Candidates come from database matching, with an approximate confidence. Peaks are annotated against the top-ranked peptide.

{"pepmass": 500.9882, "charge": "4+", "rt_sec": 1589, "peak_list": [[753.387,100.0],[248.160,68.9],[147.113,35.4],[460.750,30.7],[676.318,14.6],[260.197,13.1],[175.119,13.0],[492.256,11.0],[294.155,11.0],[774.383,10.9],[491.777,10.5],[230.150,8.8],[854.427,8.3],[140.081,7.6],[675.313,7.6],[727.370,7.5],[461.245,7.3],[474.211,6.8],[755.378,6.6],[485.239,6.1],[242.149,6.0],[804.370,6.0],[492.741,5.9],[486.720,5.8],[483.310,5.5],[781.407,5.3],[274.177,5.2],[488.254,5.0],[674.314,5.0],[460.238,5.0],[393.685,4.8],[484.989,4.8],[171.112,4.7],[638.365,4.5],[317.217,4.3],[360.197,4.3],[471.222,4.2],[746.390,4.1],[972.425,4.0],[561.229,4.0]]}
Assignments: 175.119: y1 | 360.197: y3 | 488.254: y4 | 676.318: y6 | 804.370: y7 | 471.222: y8^2 | 474.211: b8^2 | 460.238: b4-H2O | 484.989: parent-CH4SO^4 | 485.239: parent-CH4SO^4+i
Peptide call: [Delta:H(2)C(2)]-HLNSHM[Oxidation]NALHQGMQANR
P(correct): 0.25
Next best: [Delta:H(2)C(2)]-HLNSH[Oxidation]MNALHQGMQANR, probability 0.05
The fragments leave the site open.

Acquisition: Taxon: Mus musculus. Proteolysis was carried out with trypsin. The fragments were produced by HCD.